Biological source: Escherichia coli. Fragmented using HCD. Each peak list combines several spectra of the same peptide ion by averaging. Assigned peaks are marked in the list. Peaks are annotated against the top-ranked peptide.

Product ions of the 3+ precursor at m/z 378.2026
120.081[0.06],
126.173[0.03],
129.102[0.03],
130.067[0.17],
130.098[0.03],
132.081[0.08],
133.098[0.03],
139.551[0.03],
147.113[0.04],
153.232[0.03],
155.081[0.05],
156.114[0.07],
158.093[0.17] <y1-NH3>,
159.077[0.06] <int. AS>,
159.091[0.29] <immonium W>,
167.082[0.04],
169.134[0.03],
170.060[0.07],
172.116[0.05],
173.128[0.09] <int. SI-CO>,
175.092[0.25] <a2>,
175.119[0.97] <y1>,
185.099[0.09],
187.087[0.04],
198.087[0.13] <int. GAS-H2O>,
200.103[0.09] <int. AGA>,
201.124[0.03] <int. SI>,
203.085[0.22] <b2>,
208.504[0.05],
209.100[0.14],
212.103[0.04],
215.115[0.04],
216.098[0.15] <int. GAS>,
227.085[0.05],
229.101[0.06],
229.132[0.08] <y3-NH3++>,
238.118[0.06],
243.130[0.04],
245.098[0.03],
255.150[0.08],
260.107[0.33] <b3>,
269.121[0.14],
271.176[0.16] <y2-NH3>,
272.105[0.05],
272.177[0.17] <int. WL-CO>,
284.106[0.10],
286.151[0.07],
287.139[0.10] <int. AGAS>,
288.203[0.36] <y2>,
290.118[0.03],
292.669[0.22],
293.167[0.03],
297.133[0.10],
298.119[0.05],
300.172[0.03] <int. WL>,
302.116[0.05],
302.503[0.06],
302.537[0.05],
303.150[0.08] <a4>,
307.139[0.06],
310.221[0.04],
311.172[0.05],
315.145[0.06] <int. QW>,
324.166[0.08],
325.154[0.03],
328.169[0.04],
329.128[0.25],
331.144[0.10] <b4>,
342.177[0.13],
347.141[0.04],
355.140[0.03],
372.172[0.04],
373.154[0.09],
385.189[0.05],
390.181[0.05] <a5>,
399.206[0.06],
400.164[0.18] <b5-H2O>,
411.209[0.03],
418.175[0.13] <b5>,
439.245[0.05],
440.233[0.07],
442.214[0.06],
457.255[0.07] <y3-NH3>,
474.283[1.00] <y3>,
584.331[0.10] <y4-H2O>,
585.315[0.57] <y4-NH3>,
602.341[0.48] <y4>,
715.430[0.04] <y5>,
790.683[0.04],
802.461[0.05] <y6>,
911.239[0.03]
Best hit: MAGASIQWLR
Match confidence: firm, 99%
Modifications: none; Chemical formula: C50H81N15O13S; Theoretical neutral mass: 1131.5859 Da; Matched intensity: 64%; Bonds covered: 8 of 9; From protein: Glycerol kinase (glpK, P0A6F3); Residues: 309-318; Species: Escherichia coli; Stretches of unproven order: M1-A2